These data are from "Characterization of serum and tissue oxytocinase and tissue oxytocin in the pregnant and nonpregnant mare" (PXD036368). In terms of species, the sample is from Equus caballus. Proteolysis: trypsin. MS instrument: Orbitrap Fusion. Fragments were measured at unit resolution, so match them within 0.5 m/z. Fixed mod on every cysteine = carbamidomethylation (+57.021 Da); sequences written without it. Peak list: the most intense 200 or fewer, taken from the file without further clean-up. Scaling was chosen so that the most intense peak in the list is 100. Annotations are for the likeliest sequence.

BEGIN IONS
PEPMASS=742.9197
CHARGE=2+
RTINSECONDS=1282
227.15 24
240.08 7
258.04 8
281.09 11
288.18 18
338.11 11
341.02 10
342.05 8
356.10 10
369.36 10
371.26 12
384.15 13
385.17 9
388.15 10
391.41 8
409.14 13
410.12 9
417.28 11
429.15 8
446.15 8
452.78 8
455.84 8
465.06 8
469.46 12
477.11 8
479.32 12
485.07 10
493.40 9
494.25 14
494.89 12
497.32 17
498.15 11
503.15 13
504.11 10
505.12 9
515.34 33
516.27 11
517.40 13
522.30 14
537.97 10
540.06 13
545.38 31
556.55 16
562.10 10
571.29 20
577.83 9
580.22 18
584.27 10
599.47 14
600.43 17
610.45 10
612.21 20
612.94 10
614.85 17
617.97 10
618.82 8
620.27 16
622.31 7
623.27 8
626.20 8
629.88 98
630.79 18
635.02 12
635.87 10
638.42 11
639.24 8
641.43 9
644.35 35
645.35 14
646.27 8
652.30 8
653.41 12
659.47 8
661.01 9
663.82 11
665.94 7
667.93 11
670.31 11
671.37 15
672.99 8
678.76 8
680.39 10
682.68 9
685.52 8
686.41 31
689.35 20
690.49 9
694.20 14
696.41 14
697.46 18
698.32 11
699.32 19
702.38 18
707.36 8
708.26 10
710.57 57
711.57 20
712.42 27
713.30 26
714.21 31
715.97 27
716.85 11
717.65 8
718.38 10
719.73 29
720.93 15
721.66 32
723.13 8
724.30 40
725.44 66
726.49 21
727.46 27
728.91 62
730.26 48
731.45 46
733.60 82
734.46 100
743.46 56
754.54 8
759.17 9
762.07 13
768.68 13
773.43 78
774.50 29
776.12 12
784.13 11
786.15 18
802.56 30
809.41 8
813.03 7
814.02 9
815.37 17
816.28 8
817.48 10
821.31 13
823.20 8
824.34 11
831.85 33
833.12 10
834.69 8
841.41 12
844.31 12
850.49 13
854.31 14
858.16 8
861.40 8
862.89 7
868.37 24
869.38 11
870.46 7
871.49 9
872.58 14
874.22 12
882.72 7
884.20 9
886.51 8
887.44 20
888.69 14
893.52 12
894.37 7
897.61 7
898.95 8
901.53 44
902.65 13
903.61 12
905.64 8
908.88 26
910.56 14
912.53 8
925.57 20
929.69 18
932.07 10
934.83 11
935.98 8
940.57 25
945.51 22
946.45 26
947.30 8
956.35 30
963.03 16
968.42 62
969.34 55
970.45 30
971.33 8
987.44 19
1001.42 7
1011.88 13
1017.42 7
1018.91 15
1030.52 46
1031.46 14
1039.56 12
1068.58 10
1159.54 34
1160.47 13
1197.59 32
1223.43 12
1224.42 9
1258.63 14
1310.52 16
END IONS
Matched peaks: 288.18 y2+ +IR, 417.28 y3+ +E, 545.38 y4+ +Q, 644.35 y5+ +V, 773.43 y6+ +E, 901.53 y7+ +K, 1030.52 y8+ +E, 1159.54 y9+ +E, 1258.63 y10+ +V, 629.88 y10++, 686.41 y11++ +L, 227.15 b2+ +LL, 584.27 b5+ +VEE, 712.42 b6+ +K, 841.41 b7+ +E, 940.57 b8+ +V, 1068.58 b9+ +Q, 1197.59 b10+ +E, 912.53 a8+, 733.60 p-H2O++, 645.35 y5+ iso1, 774.50 y6+ iso1, 902.65 y7+ iso1, 1031.46 y8+ iso1, 1160.47 y9+ iso1
Top candidate: LLVEEKEVQEIR
Est. probability: 99%
Next best: none in contention
Modifications: none
Monoisotopic mass: 1483.8246 Da
Precursor error: +0.2 ppm
Bond coverage: 10 of 11
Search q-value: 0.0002
From protein: 3 beta-hydroxysteroid dehydrogenase/Delta 5-->4-isomerase (HSD3B, O46516)
Organism: Equus caballus
Precursor neutral mass: 1483.825 Da